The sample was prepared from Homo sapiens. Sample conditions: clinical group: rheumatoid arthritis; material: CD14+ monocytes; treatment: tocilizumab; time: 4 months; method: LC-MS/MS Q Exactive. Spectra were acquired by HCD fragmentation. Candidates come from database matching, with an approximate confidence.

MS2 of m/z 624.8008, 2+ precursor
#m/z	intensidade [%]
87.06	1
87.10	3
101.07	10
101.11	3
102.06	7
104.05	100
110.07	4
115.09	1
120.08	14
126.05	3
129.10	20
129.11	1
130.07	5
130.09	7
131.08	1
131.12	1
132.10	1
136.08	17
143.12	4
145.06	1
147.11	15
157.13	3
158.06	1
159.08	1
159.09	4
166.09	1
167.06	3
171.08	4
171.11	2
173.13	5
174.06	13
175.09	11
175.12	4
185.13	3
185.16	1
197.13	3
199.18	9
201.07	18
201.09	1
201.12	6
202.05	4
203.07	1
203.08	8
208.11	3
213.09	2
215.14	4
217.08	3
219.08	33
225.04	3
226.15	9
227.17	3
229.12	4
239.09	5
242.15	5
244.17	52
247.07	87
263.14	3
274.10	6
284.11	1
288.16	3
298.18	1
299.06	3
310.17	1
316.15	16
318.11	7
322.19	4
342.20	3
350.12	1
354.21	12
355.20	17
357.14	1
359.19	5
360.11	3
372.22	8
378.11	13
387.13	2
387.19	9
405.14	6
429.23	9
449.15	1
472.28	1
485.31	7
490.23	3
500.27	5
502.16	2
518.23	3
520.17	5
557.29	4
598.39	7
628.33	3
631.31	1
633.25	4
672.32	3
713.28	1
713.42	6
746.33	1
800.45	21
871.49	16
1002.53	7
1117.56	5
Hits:
- MDMASDILQPK (99%)
PTMs: none; Formula: C52H89N13O18S2; Matched intensity: 72%; Backbone bonds with an ion: 10 of 10; Protein: Delta(3,5)-Delta(2,4)-dienoyl-CoA isomerase, mitochondrial (ECH1, Q13011); Protein positions: 121-131; Measured neutral mass: 1247.587 Da
Peak labels:
147.11  y1
244.17  y2
372.22  y3
485.31  y4
598.39  y5
713.42  y6
800.45  y7
871.49  y8
1002.53  y9
1117.56  y10
247.07  b2
378.11  b3
449.15  b4
129.10  y1-H2O
130.09  y1-NH3
226.15  y2-H2O
354.21  y3-H2O
355.20  y3-NH3
360.11  b3-H2O
219.08  a2
350.12  a3
131.08  internal-AS-CO
159.08  internal-AS
175.09  internal-MA-CO
199.18  internal-IL-CO
201.12  internal-DI-CO
203.07  internal-SD
203.08  internal-MA
227.17  internal-IL
229.12  internal-DI
242.15  internal-LQ
274.10  internal-ASD
316.15  internal-SDI
318.11  internal-DMA
342.20  internal-DIL
387.19  internal-ASDI
405.14  internal-DMAS
429.23  internal-SDIL
101.07  imm(Q)
101.11  imm(K)
104.05  imm(M)